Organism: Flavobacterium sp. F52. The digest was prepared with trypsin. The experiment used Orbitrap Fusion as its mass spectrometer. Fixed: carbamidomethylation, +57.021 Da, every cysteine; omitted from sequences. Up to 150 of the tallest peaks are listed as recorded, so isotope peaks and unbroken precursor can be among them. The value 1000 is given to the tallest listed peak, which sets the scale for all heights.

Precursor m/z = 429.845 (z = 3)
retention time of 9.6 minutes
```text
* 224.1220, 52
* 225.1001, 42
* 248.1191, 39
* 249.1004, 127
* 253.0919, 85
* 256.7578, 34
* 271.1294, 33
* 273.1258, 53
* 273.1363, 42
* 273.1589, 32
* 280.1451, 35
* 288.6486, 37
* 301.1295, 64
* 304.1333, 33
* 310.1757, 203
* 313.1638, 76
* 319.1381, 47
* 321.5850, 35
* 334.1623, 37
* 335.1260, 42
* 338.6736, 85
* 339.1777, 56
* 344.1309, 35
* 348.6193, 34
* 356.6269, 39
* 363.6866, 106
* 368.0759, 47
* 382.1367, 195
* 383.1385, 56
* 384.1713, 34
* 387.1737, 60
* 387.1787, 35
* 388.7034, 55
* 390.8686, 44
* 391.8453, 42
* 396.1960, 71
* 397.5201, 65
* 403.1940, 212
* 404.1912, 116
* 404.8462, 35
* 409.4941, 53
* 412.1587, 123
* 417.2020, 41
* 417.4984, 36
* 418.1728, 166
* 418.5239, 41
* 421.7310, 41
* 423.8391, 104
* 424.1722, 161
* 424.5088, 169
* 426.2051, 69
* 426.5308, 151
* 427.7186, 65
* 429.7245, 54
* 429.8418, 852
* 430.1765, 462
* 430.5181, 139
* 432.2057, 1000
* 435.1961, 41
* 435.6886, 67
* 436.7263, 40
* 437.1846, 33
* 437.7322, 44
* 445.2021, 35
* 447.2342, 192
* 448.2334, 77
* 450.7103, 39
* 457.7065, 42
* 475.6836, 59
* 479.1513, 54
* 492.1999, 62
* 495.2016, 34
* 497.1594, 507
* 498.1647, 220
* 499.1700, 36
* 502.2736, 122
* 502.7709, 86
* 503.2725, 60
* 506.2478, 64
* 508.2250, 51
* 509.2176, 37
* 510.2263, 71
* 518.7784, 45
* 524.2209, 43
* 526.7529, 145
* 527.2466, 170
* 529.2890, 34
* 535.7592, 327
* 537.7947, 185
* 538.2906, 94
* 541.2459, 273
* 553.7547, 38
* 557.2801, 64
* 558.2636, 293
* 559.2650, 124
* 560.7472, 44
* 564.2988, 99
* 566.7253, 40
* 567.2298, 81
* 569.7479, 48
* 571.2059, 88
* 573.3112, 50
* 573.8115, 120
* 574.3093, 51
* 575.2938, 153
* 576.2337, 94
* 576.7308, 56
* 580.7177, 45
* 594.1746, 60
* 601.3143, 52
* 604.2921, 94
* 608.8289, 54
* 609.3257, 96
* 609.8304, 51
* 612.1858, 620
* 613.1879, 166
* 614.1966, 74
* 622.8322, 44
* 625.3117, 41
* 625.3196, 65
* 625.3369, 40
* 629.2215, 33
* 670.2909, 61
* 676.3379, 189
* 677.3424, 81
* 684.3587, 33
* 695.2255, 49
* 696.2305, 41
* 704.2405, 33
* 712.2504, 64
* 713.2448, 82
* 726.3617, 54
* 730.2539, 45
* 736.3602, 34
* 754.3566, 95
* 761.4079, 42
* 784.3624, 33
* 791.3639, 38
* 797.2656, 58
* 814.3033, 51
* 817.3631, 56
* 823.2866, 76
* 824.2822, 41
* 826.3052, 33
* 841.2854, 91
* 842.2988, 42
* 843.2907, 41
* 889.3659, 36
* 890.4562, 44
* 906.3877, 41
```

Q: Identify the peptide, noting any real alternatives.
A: HDEDDTQHYK, 99%

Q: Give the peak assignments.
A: y2 at 310.18, y3 at 447.23, y3 2+ at 224.12, y4 at 575.29, y5 at 676.34, y5 2+ at 338.67, y6 at 791.36, y7 at 906.39, b2 at 253.09, b3 at 382.14, b4 at 497.16, b5 at 612.19, b6 at 713.24, b7 at 841.29, b9 2+ at 571.21, y4-H2O at 557.28, y4-NH3 at 558.26, y6-H2O 2+ at 387.18, y7-NH3 at 889.37, y8-H2O 2+ at 509.22, y9-H2O 2+ at 566.73, y9-NH3 2+ at 567.23, b4-H2O at 479.15, b5-H2O at 594.17, b6-H2O at 695.23, b7-H2O at 823.29, a2 at 225.10, p-H2O 3+ at 423.84, p-NH3 3+ at 424.17, p 3+ at 429.84, y5 2+ iso1 at 339.18, b3 iso1 at 383.14, p-NH3 3+ iso1 at 424.51, p 3+ iso1 at 430.18, y3 iso1 at 448.23, b4 iso1 at 498.16, b4 iso2 at 499.17, y4-NH3 iso1 at 559.27, b5 iso1 at 613.19, b5 iso2 at 614.20, y5 iso1 at 677.34, b6-H2O iso1 at 696.23